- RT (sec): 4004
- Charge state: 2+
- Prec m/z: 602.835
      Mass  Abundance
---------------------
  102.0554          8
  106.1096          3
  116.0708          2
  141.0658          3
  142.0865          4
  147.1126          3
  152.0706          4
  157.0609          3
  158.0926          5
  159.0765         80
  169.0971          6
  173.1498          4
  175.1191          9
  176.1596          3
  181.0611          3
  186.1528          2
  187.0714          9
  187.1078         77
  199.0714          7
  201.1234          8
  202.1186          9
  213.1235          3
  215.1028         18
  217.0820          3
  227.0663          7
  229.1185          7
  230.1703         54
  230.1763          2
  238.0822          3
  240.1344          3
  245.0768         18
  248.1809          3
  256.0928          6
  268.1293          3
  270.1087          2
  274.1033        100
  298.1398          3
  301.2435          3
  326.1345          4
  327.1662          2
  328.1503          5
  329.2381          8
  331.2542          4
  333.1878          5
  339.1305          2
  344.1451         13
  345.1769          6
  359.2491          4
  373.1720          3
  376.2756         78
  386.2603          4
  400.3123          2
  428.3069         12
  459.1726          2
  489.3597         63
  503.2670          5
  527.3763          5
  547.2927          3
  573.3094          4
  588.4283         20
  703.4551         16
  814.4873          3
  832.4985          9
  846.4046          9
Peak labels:
376.2756: y1
489.3597: y2
588.4283: y3
703.4551: y4
832.4985: y5
159.0765: b2
274.1033: b3
373.1720: b4
359.2491: y1-NH3
814.4873: y5-H2O
141.0658: b2-H2O
256.0928: b3-H2O
345.1769: a4
187.0714: int AD
187.1078: int DV-CO
201.1234: int VE-CO
215.1028: int DV
217.0820: int ED-CO
227.0663: int ED-H2O
229.1185: int VE
245.0768: int ED
326.1345: int DVE-H2O
344.1451: int DVE
459.1726: int DVED
102.0554: imm E
230.1703: cleaved tag
Interpretation: SADVEDVIK[TMT6plex]
Match probability: 99%
Modified residues: a TMT 6/10/11-plex tag on K9
Formula: C49[13C]4H90N11[15N]O19
Protein: DNA damage-binding protein 1 (pic, Q9XYZ5)
Protein positions: 1123-1131
Protein's organism: Drosophila melanogaster
Neutral mass: 1203.655 Da
Stretches of unproven order: S1-A2

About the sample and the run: organism=Drosophila melanogaster. Conditions of this sample: material: whole embryos; time: 3-5 h after egg laying (post-MZT); extract: iPOND streptavidin pull-down of EdU-labelled nascent chromatin; multiplexed conditions: EdU pulse and thymidine chase replicates. Proteins were proteolysed with trypsin. These are HCD spectra.